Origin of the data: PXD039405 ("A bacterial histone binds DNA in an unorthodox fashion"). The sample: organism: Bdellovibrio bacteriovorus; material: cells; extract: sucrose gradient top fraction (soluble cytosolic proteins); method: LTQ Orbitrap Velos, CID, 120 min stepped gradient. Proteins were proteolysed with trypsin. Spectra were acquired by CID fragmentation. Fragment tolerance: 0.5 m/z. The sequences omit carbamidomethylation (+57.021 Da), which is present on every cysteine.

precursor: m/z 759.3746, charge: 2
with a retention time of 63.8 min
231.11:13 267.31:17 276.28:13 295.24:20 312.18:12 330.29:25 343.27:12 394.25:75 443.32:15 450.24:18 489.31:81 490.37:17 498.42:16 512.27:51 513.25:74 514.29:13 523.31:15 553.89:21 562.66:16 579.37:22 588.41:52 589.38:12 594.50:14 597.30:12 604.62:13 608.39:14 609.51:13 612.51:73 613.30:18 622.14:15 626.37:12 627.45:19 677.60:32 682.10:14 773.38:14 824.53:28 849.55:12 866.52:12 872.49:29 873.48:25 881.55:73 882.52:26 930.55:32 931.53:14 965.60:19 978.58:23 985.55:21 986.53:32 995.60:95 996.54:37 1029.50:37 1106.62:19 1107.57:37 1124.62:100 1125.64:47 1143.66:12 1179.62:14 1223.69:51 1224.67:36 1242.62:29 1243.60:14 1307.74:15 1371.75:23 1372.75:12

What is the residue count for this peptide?
Residues: 13.

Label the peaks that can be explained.
267.31 [a2], 276.28 [y2], 295.24 [b2], 394.25 [b3], 489.31 [y4], 490.37 [y4+i], 498.42 [y9^2], 523.31 [b4], 588.41 [y5], 589.38 [y5+i], 612.51 [y11^2], 824.53 [y7], 881.55 [y8], 882.52 [y8+i], 930.55 [b8], 931.53 [b8+i], 978.58 [y9-17], 995.60 [y9], 996.54 [y9+i], 1029.50 [b9], 1106.62 [y10-18], 1107.57 [y10-17], 1124.62 [y10], 1125.64 [y10+i], 1143.66 [b10], 1223.69 [y11], 1224.67 [y11+i], 1242.62 [b11], 1243.60 [b11+i], 1371.75 [b12], 1372.75 [b12+i]

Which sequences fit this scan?
M[Oxidation]FVENGVHVNVEK (confidence 0.99)

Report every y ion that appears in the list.
y2, y4, y5, y7, y8, y9, y10 and y11.